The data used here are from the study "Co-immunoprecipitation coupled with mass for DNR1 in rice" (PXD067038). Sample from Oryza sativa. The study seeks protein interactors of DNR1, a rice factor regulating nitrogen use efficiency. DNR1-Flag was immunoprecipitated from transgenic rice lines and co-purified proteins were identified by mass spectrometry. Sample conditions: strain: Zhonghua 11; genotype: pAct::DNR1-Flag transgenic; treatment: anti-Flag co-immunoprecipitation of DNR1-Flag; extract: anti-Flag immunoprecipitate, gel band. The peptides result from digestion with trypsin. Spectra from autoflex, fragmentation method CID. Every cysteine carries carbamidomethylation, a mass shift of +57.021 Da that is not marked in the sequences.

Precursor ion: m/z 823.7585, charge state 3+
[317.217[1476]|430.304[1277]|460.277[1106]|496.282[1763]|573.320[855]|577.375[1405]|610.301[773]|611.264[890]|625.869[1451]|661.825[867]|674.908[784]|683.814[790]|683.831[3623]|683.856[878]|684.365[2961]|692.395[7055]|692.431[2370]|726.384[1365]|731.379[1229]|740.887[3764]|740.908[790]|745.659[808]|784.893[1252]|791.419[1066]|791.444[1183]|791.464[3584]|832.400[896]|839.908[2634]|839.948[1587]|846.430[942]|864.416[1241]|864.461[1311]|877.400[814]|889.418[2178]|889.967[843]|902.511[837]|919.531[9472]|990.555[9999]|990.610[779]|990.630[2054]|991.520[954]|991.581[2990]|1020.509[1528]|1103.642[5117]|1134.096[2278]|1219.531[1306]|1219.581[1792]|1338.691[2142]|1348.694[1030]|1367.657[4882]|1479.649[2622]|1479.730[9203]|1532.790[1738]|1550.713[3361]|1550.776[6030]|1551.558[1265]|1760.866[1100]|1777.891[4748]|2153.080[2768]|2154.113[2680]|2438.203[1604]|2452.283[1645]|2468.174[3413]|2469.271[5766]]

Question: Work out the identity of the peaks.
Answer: y3 (317.217), y4 (430.304), y5 (577.375), y6 (692.395), y7 (791.464), y8 (919.531), y9 (990.555), y10 (1103.642), y11++ (625.869), b5 (573.320), b8 (864.461), b11 (1219.581), b11++ (610.301), b12++ (683.831), b13 (1479.730), b14 (1550.776), b15++ (839.908), b16 (1777.891), b18++ (1020.509), b19 (2153.080), y8-NH3 (902.511), b8-H2O (846.430), b13-H2O++ (731.379), b14-H2O (1532.790), b16-NH3 (1760.866)

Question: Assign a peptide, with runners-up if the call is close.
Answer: KTITEFGSPEEFLAQVDFLLGK [very strong, 99%]

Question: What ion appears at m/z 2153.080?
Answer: Assignment for m/z 2153.080: b19, i.e. the first 19 residues (KTITEFGSPEEFLAQVDFL), charge 1+.

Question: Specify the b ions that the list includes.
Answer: b5, b8, b11, b12, b13, b14, b15, b16, b18 and b19.